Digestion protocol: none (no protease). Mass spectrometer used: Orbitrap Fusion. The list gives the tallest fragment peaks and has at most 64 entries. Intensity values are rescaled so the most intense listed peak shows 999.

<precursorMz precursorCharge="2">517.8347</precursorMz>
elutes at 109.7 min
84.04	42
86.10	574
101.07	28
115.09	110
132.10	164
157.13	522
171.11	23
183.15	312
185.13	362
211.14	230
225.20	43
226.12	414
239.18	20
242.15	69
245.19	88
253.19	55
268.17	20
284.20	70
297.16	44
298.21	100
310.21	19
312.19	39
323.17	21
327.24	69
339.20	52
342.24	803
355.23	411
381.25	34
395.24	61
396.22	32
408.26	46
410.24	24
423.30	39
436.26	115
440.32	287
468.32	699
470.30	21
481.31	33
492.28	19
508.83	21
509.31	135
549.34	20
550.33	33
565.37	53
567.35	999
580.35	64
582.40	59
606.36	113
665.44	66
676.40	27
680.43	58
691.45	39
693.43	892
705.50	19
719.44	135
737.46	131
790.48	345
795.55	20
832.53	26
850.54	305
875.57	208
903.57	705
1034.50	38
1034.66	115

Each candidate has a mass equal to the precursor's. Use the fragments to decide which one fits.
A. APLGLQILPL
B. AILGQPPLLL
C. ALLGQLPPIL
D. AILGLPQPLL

Answer: D

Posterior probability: 0.99
Fragment annotation: imm Q-17 84.04; imm L/I 86.10; imm Q 101.07; y1 132.10; a2 157.13; internal LG 171.11; internal LP-28 183.15; b2 185.13; internal LP 211.14; internal PQ 226.12; y2 245.19; internal GLP 268.17; internal ILG 284.20; b3 298.21; internal PQP 323.17; a4 327.24; internal LPQ 339.20; y3 342.24; b4 355.23; internal LGLP 381.25; internal GLPQ 396.22; internal LPQP 436.26; a5 440.32; b5 468.32; y4 470.30; prec-18(2+) 508.83; y5-17 550.33; b6 565.37; y5 567.35; a7 665.44; b7-17 676.40; y6 680.43; b7 693.43; y7 737.46; b8 790.48; y8 850.54; a9 875.57; b9 903.57; prec 1034.66